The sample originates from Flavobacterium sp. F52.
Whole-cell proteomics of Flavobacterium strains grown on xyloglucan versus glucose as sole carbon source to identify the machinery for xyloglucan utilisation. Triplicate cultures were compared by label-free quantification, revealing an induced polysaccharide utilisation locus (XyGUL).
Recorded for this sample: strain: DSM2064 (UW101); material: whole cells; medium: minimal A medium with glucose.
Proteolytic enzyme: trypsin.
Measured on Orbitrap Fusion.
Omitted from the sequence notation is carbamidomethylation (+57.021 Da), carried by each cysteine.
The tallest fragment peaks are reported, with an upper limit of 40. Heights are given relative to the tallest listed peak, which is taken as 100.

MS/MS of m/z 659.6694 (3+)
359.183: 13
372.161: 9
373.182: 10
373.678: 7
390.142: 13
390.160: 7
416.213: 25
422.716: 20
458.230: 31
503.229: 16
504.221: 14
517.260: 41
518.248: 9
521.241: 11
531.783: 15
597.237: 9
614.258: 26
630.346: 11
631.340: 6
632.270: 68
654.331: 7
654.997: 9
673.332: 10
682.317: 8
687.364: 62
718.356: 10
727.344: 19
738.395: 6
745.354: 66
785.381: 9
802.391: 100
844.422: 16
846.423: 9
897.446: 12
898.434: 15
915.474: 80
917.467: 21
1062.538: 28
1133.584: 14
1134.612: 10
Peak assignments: 416.213 -> y_4, 517.260 -> y_5, 630.346 -> y_6, 687.364 -> y_7, 802.391 -> y_8, 531.783 -> y_10 2+, 1133.584 -> y_11, 632.270 -> b_5, 745.354 -> b_6, 844.422 -> b_7, 915.474 -> b_8, 1062.538 -> b_9, 372.161 -> b_3-H2O, 614.258 -> b_5-H2O, 727.344 -> b_6-H2O, 897.446 -> b_8-H2O, 898.434 -> b_8-NH3, 390.142 -> M(+15.99)NQ internal, 503.229 -> IM(+15.99)NQ internal
Call: EIM(+15.99)NQIVAFLDGITGPDK
Match confidence: near certain
Not ruled out: none found
Modified residues: oxidation on M3
Molecular formula: C87H141N21O29S
Theoretical neutral mass: 1975.9925 Da
Intensity explained: 73%
Cleavages seen: 10 of 17
Precursor neutral mass: 1975.986 Da
Residues whose order the peaks leave open: E1-Q5, G15-K18